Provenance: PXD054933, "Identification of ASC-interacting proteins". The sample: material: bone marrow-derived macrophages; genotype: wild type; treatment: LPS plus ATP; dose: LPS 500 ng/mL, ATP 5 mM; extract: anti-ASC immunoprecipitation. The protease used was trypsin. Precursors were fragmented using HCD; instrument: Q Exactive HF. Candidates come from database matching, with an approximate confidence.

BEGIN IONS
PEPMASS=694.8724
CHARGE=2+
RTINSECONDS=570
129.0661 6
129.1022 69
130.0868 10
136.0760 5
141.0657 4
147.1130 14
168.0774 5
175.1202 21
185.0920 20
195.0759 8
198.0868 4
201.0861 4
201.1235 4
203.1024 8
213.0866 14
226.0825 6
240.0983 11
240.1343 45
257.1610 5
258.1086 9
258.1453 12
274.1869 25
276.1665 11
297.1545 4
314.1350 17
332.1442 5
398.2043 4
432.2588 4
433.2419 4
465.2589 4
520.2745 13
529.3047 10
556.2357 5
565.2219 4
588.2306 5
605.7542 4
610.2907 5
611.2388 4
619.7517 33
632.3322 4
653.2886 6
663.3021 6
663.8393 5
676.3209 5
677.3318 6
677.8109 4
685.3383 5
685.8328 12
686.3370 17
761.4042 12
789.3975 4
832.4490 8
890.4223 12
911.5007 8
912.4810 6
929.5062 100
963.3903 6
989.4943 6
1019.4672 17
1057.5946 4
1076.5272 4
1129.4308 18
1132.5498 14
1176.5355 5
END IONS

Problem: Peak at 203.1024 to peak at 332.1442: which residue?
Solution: The step is 129.0418; glutamate (E) has residue mass 129.0426 and matches it.

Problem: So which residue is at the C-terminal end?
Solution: Lysine [K].

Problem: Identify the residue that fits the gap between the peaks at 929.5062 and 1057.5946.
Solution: Here the gap is 128.0884, a match for lysine (K) with its residue mass of 128.0950.

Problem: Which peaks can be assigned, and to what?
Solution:
y10	929.51
y1-18	129.10
b2-18	185.09
b3-18	314.14
y1	147.11
y5	520.27
y2-17	258.15
y8	761.40
y11(2+)	529.30
y1-17	130.09
y9	832.45
b2	203.10
y10-18	911.50
y10-17	912.48
b7	685.34
y2-18	257.16
b3	332.14
y11	1057.59
y4	433.24
y10(2+)	465.26
internal-PAGA	297.15

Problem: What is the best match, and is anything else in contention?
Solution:
* TTEKPAGAISGTQK: firm

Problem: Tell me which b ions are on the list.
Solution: b2, b3 and b7.

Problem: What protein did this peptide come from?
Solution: Inhibitor of nuclear factor kappa-B kinase subunit epsilon (Ikbke, Q9R0T8), residues 238 to 251.